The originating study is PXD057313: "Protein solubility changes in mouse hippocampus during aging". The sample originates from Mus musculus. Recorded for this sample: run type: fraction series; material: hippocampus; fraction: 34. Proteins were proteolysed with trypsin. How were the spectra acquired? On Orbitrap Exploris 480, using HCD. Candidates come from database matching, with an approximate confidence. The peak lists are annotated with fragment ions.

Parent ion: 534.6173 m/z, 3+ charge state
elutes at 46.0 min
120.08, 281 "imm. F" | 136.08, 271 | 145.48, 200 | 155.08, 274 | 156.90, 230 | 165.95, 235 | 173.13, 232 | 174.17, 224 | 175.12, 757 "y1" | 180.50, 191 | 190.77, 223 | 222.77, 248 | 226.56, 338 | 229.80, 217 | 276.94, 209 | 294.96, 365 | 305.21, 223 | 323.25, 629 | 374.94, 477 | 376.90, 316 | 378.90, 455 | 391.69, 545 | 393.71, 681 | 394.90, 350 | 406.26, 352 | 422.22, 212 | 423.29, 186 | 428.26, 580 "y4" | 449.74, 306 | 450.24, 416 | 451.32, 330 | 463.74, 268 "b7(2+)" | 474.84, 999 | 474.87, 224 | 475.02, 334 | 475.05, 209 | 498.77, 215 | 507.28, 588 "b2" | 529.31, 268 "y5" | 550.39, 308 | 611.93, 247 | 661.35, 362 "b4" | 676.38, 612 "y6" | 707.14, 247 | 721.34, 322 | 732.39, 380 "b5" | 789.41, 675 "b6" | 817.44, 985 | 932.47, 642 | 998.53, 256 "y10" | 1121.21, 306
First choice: [TMTpro]-DSPGAGHFTPGVR
Confidence: 99%
Could also be: none in contention
PTMs: a TMTpro tag on the N-terminus
Molecular formula: C64[13C]7H109N19[15N]2O21
Calculated mass: 1600.8282 Da
Share of listed intensity explained: 26%
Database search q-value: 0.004
From protein: Glycogen synthase kinase-3 beta (Gsk3b, E9QAQ5)
Protein positions: 304-316
Neutral mass: 1600.830 Da
Order taken from the database: D1-S2, P10-V12